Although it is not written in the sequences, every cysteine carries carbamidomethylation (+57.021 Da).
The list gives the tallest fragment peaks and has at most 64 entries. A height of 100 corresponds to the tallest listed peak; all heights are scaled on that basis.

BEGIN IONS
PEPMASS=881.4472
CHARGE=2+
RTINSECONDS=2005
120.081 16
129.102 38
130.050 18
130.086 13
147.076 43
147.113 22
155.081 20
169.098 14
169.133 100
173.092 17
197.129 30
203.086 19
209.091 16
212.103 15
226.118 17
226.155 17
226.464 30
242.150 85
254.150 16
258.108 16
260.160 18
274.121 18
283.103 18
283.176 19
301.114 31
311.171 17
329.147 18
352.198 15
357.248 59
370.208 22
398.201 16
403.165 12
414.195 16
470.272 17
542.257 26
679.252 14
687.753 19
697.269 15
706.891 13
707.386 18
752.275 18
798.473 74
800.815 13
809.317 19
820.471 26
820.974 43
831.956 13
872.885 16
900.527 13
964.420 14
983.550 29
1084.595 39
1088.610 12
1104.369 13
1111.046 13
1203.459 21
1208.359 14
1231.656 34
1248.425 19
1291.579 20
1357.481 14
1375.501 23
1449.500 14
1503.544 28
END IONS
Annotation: 147.113 y1 | 357.248 y3 | 798.473 y8 | 983.550 y10 | 1084.595 y11 | 1231.656 y12 | 203.086 b2 | 274.121 b3 | 403.165 b4 | 964.420 b9 | 129.102 y1-H2O | 130.086 y1-NH3 | 329.147 AEQ internal | 120.081 Imm-F
Peptide call: MAAEQFTGQPGSTVPLK, probability 0.99
Modified residues: none | Formula: C77H124N20O25S | Monoisotopic mass: 1760.8767 Da | Bonds covered: 9 of 16 | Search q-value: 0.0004 | Order taken from the database: M1-A2, G8-Q9, P10-V14, P15-L16

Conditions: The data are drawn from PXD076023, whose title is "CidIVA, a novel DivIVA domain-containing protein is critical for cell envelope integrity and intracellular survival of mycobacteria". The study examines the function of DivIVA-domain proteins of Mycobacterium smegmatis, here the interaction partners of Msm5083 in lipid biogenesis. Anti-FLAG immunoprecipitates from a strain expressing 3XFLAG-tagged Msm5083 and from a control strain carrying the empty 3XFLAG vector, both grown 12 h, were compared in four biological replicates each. Conditions of this sample: organism: Mycobacterium smegmatis; material: cell lysate immunoprecipitate; treatment: anti-FLAG pull-down; time: 12 h growth. Proteolysis was carried out with trypsin. Mass spectrometer orbitrap, fragmentation HCD.